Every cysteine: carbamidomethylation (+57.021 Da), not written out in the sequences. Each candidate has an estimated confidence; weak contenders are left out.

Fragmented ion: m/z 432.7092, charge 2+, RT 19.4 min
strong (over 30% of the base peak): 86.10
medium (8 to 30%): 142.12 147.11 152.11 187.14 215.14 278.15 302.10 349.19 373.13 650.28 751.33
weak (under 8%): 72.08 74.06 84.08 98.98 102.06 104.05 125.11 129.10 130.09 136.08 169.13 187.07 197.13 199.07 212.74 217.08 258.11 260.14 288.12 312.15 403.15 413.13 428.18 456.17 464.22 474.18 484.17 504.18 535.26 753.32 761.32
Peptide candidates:
  LTDADAMK - 99%
Modified residues: none
Monoisotopic mass: 863.4059 Da
Intensity explained: 82%
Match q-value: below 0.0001
Neutral mass: 863.404 Da
Order taken from the database: none
Annotation: 74.06 T immonium; 84.08 K-NH3 immonium; 86.10 L/I immonium; 104.05 M immonium; 129.10 y1-H2O; 130.09 y1-NH3; 147.11 y1; 187.07 internal-DA; 187.14 a2; 197.13 b2-H2O; 199.07 internal-TD-H2O; 215.14 b2; 217.08 internal-TD; 258.11 internal-ADA; 260.14 y2-H2O; 278.15 y2; 288.12 internal-TDA; 302.10 internal-DAD; 312.15 b3-H2O; 349.19 y3; 373.13 internal-DADA; 403.15 internal-TDAD; 464.22 y4; 535.26 y5; 650.28 y6; 751.33 y7

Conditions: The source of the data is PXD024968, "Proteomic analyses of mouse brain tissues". Sampled organism(s): Mus musculus. Tissue proteins run briefly into an SDS-PAGE gel, single band excised, trypsin digested; label-free shotgun LC-MS/MS on a Q Exactive HF; Mascot search against mouse SwissProt. Proteolytic enzyme: trypsin. Mass spectrometer Q Exactive HF, fragmentation HCD.